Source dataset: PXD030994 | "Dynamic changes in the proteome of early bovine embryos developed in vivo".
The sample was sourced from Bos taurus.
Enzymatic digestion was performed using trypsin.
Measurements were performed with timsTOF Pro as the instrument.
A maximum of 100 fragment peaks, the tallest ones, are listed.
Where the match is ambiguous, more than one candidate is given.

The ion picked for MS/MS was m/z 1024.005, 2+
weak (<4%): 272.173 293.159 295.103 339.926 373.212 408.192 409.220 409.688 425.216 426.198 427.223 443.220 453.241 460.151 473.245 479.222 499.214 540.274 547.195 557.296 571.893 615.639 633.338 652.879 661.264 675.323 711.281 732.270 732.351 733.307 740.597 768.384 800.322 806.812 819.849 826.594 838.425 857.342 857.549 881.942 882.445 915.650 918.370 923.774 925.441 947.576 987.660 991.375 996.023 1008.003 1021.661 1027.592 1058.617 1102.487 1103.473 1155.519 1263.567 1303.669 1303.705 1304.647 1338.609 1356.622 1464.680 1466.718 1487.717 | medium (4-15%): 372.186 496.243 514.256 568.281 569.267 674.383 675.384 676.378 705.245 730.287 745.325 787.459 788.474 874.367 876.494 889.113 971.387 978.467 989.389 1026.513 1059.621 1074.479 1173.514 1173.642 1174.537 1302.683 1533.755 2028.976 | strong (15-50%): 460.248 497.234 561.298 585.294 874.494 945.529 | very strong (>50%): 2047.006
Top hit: GNLSAAAC(cam)EDLASLLTSTPR 0.99
PTMs: carbamidomethylation on C8
Share of listed intensity explained: 62%
Backbone bonds with an ion: 16 of 19
Organism: Bos taurus
Measured neutral mass: 2045.995 Da
Residues the ladder does not order: G1-L3, P19-R20
Assignments: y2 at 272.173 | b4 at 372.186 | y3 at 373.212 | b5-H2O at 425.216 | b5-NH3 at 426.198 | b5 at 443.220 | y4 at 460.248 | b6-H2O at 496.243 | b6-NH3 at 497.234 | b6 at 514.256 | y5 at 561.298 | b7-NH3 at 568.281 | b7 at 585.294 | y6 at 674.383 | b8 at 745.325 | y7 at 787.459 | y16^2 at 838.425 | b9-NH3 at 857.342 | b9 at 874.367 | y8 at 874.494 | y17^2 at 881.942 | y17^2 13C at 882.445 | y9 at 945.529 | b10-H2O at 971.387 | b10 at 989.389 | y10 at 1058.617 | a11 at 1074.479 | b11 at 1102.487 | b12-H2O at 1155.519 | b12 at 1173.514 | y11 at 1173.642 | y12 at 1302.683 | b14-NH3 at 1356.622 | y14 at 1533.755 | precursor at 2047.006